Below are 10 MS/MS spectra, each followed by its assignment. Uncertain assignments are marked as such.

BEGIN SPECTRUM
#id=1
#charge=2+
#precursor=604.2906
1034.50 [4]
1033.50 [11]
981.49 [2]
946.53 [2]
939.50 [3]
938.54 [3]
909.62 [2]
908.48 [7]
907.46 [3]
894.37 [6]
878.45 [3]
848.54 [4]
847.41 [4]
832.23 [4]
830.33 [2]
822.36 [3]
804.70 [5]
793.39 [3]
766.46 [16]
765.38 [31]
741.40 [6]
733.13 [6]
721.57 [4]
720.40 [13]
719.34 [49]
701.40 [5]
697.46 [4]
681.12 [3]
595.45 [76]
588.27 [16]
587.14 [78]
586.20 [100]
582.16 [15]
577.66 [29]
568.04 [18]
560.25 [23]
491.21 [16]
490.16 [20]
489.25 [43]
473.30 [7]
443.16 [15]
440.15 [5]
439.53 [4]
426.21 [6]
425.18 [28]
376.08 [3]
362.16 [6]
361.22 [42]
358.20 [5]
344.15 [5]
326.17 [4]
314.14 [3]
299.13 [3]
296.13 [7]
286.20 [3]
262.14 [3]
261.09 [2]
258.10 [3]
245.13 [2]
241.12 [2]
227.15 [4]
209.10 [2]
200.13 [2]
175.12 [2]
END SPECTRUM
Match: (+27.99)-TPSEYIQWR
Estimated confidence: fairly high, 85%
Alternative assignments: T(+27.99)PSEYIQWR - very low, 5%
Localization is not certain.
Assigned peaks (first sequence):
  175.12 y1
  209.10 b2-H2O
  227.15 b2
  286.20 a3
  296.13 b3-H2O
  314.14 b3
  344.15 y2-NH3
  361.22 y2
  362.16 y2 13C
  425.18 b4-H2O
  426.21 b4-H2O 13C
  443.16 b4
  489.25 y3
  595.45 precursor-H2O++
  701.40 b6-H2O
  719.34 b6
  720.40 b6 13C
  765.38 y5
  766.46 y5 13C
  830.33 b7-NH3
  847.41 b7
  894.37 y6
  981.49 y7
  1033.50 b8
  1034.50 b8 13C

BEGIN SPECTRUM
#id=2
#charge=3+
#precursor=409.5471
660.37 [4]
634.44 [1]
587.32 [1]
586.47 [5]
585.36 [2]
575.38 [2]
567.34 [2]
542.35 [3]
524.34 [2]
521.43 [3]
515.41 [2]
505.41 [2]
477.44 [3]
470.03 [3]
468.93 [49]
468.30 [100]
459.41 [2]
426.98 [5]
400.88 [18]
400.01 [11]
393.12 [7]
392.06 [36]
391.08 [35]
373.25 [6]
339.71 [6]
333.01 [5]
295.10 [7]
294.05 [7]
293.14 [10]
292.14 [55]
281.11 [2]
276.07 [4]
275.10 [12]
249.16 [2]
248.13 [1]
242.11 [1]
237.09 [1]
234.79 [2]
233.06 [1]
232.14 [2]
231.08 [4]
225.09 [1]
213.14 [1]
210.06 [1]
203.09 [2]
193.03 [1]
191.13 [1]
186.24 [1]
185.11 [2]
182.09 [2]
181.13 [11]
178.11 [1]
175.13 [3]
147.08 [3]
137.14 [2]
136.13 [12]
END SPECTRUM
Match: no confident match

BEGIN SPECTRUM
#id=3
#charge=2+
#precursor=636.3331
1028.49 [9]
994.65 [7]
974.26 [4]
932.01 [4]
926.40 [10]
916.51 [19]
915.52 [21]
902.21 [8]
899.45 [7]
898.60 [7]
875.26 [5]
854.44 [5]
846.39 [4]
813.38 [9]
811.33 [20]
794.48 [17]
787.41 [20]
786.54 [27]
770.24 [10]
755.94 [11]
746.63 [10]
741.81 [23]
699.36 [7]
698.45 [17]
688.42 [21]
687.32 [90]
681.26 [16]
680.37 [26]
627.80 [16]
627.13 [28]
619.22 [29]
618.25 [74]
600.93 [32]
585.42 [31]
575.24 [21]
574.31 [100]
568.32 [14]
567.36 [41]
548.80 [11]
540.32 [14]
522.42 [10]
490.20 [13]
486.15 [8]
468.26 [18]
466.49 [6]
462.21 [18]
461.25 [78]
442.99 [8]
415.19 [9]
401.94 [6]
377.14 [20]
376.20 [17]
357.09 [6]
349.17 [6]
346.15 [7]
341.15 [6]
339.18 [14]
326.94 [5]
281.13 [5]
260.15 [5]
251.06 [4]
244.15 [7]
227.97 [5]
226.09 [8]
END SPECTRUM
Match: ENIEVILS(+27.99)NGR
Estimated confidence: fairly high, 90%
Assigned peaks:
  226.09 b2-H2O
  244.15 b2
  339.18 b3-H2O
  346.15 y3
  357.09 b3
  461.25 y4
  462.21 y4 13C
  468.26 b4-H2O
  486.15 b4
  567.36 b5-H2O
  574.31 y5
  575.24 y5 13C
  585.42 b5
  680.37 b6-H2O
  687.32 y6
  688.42 y6 13C
  698.45 b6
  699.36 b6 13C
  786.54 y7
  794.48 b7-NH3
  915.52 y8
  926.40 b8
  1028.49 y9

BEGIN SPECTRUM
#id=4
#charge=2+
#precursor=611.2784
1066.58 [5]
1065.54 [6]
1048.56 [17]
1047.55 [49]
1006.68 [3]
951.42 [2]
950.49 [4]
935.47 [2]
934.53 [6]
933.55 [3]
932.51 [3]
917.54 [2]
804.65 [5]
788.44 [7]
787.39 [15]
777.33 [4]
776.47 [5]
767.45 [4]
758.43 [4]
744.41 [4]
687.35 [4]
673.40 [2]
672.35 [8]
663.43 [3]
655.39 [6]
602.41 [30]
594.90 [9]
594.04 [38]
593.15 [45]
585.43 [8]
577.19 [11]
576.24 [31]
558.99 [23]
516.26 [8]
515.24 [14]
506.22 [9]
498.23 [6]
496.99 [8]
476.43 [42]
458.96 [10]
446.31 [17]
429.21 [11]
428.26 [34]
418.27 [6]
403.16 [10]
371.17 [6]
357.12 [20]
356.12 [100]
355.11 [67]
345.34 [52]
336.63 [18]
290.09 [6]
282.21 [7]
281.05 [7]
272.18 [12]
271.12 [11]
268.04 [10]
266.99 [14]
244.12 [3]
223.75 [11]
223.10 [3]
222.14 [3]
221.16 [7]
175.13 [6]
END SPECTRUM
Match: (+27.99)-LEFDQDRDR
Estimated confidence: medium, 80%
Alternative assignments: another sequence or form - very low, 20%
Assigned peaks:
  175.13 y1
  271.12 b2
  272.18 y2-H2O or y4-H2O++
  290.09 y2
  345.34 y5++
  403.16 y6++
  418.27 b3
  428.26 y3-H2O
  429.21 y3-H2O 13C
  446.31 y3
  476.43 y7++
  515.24 b4-H2O
  602.41 precursor-H2O++
  672.35 y5-NH3
  673.40 y5-NH3 13C
  758.43 b6-H2O
  776.47 b6
  787.39 y6-NH3
  788.44 y6-NH3 13C
  932.51 b7
  933.55 y7-H2O
  934.53 y7-NH3
  935.47 y7-NH3 13C
  1047.55 b8
  1048.56 b8 13C

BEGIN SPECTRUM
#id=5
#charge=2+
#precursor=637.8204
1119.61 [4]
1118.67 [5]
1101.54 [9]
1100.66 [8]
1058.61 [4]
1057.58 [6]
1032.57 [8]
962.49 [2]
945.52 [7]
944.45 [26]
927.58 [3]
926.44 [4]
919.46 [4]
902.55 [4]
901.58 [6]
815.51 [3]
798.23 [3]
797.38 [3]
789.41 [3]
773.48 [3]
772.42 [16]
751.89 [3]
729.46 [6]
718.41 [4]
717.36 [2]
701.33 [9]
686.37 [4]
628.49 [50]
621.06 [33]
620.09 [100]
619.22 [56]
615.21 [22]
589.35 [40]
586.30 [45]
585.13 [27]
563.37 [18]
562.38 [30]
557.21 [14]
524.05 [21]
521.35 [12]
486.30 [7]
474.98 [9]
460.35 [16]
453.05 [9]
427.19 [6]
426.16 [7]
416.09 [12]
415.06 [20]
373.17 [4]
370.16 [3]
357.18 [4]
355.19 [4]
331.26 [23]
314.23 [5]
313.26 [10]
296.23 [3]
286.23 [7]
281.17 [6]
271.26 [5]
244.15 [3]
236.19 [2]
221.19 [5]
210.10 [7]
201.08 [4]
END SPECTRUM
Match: SLLD(+57.02)AEEERR
Estimated confidence: medium, 70%
Alternative assignments: another sequence or form - very low, 30%
Assigned peaks:
  201.08 b2
  286.23 a3
  296.23 b3-H2O
  313.26 y2-H2O
  331.26 y2
  460.35 y3
  486.30 b4
  557.21 b5
  589.35 y4
  628.49 precursor-H2O++
  686.37 b6
  701.33 y5-NH3
  718.41 y5
  772.42 y6-NH3
  773.48 y6-NH3 13C
  789.41 y6
  797.38 b7-H2O
  815.51 b7
  926.44 b8-H2O
  944.45 b8
  945.52 b8 13C
  1057.58 y8-NH3
  1058.61 y8-NH3 13C
  1100.66 b9

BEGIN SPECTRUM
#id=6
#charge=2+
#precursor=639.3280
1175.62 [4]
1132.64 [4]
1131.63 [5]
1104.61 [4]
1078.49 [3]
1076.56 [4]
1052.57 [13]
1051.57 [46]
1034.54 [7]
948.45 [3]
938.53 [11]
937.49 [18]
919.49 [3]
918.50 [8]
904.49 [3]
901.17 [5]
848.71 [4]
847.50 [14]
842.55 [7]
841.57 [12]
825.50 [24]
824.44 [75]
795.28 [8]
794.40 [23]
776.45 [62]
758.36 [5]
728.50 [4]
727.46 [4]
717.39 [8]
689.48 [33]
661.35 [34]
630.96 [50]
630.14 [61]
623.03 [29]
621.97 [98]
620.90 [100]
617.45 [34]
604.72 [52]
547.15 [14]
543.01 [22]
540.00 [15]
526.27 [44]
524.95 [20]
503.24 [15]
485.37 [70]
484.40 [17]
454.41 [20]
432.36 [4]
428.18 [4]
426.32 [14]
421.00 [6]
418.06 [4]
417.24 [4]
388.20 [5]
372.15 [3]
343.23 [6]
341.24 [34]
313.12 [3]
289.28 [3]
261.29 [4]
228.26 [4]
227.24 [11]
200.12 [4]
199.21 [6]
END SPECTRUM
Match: LLNLYND(+57.02)NNK
Estimated confidence: medium, 65%
Alternative assignments: another sequence or form - very low, 35%
Assigned peaks:
  199.21 a2
  227.24 b2
  261.29 y2
  341.24 b3
  426.32 a4
  454.41 b4
  526.27 y8++
  547.15 y4
  617.45 b5
  630.14 precursor-H2O++
  661.35 y5
  824.44 y6
  825.50 y6 13C
  937.49 y7
  938.53 y7 13C
  1034.54 y8-NH3
  1051.57 y8
  1052.57 y8 13C
  1131.63 b9

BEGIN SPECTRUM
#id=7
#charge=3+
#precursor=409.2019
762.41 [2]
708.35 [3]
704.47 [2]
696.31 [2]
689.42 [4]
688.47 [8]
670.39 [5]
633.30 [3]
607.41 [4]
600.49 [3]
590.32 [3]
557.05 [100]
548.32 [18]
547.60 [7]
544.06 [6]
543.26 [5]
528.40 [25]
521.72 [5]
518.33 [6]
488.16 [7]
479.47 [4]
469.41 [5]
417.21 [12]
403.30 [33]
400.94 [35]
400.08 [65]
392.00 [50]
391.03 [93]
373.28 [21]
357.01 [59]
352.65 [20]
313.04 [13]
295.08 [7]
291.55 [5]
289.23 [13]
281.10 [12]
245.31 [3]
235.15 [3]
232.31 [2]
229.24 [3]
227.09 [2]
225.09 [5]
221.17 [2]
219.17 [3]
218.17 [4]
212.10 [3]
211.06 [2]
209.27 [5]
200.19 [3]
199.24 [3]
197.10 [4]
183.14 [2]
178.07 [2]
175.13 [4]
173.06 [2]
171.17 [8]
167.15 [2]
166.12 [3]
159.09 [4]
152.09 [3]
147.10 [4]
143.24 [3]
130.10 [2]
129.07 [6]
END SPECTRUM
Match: LGVH(+57.02)EDTQNR
Estimated confidence: low, 60%
Alternative assignments: LGVHE(+57.02)DTQNR - very low, 5%; another sequence or form - very low, 35%
Localization is not certain.
Assigned peaks (first sequence):
  171.17 b2
  175.13 y1
  289.23 y2
  352.65 y8+++
  403.30 precursor-H2O+++
  417.21 y3
  518.33 y4
  528.40 y8++
  557.05 y9++
  633.30 y5
  708.35 b6
  762.41 y6

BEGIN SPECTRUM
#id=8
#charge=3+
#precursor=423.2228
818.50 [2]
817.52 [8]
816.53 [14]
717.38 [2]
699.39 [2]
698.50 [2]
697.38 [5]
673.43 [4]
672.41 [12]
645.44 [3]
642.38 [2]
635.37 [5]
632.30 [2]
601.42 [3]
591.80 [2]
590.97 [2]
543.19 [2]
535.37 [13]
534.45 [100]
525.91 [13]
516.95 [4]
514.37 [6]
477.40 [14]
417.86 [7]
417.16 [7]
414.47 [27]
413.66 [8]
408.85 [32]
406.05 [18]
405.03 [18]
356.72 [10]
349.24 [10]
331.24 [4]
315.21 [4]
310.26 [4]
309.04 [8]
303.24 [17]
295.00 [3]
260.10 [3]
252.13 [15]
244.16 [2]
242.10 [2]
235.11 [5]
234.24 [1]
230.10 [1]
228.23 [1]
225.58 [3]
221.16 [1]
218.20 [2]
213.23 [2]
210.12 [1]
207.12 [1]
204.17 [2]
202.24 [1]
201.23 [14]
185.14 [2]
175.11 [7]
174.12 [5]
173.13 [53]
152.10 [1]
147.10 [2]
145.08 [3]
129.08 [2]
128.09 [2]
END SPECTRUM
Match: SINHPPD(+57.02)FKR
Estimated confidence: low, 60%
Alternative assignments: another sequence or form - low, 40%
Assigned peaks:
  173.13 a2
  175.11 y1
  201.23 b2
  303.24 y2
  315.21 b3
  356.72 y8+++
  408.85 y6++
  477.40 y7++
  534.45 y8++
  590.97 y9++
  816.53 y6
  817.52 y6 13C

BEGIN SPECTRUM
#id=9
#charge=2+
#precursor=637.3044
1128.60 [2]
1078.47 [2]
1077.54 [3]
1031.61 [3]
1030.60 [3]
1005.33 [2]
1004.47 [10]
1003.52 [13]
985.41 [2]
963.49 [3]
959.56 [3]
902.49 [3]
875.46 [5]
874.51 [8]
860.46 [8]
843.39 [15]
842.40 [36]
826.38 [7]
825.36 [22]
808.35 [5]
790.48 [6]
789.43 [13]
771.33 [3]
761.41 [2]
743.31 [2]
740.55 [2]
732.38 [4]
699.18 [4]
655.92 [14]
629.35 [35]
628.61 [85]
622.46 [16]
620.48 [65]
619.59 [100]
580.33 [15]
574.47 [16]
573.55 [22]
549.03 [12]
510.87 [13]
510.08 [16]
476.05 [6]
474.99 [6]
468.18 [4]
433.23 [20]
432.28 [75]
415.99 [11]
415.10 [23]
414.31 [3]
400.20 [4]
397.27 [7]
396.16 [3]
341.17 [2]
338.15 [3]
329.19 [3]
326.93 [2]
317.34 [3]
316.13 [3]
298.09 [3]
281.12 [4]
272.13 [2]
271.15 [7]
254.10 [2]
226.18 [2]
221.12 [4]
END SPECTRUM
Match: (+27.99)-NKENDNVPSTK
Estimated confidence: medium, 80%
Alternative assignments: another sequence or form - very low, 20%
Assigned peaks:
  254.10 b2-NH3
  271.15 b2
  400.20 b3
  414.31 y4-H2O
  432.28 y4
  433.23 y4 13C
  628.61 precursor-H2O++
  629.35 b5
  743.31 b6
  825.36 b7-NH3
  826.38 b7-NH3 13C
  842.40 b7
  843.39 b7 13C
  874.51 y8
  875.46 y8 13C
  985.41 y9-H2O
  1003.52 y9
  1004.47 y9 13C

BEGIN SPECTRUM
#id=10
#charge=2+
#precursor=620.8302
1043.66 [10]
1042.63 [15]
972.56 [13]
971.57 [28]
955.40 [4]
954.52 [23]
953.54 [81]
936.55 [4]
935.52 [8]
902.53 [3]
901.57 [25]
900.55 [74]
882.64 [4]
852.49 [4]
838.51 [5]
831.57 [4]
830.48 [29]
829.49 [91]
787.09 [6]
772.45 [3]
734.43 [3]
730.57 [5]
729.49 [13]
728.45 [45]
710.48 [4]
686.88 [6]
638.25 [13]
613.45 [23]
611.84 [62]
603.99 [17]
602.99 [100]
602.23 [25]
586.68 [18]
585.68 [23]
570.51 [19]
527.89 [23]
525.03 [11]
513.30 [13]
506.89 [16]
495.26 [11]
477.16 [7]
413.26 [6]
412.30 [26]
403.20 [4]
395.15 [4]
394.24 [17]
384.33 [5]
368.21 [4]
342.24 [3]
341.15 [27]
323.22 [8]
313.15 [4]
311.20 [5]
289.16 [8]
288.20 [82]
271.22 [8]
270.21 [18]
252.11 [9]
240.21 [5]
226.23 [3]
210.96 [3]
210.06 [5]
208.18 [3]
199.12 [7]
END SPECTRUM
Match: TPAAATS(+27.99)PIDIR
Estimated confidence: fairly high, 90%
Assigned peaks:
  199.12 b2
  252.11 b3-H2O
  270.21 b3
  288.20 y2
  313.15 a4
  323.22 b4-H2O
  341.15 b4
  384.33 a5
  394.24 b5-H2O
  395.15 b5-H2O 13C
  403.20 y3
  412.30 b5
  413.26 b5 13C
  495.26 b6-H2O
  513.30 b6
  570.51 y11++
  611.84 precursor-H2O++
  613.45 y5
  710.48 y6-H2O
  728.45 y6
  729.49 y6 13C
  829.49 y7
  830.48 y7 13C
  838.51 b9
  882.64 y8-H2O
  900.55 y8
  901.57 y8 13C
  935.52 b10-H2O
  936.55 b10-H2O 13C
  953.54 b10
  971.57 y9
  972.56 y9 13C
  1042.63 y10
  1043.66 y10 13C

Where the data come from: The sample derives from Saccharomyces cerevisiae. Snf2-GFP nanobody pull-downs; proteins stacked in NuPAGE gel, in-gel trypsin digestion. The peptides result from digestion with trypsin. The mass spectrometer used for acquisition was Orbitrap Fusion. Fragments were measured at unit resolution, so match them within 0.5 m/z.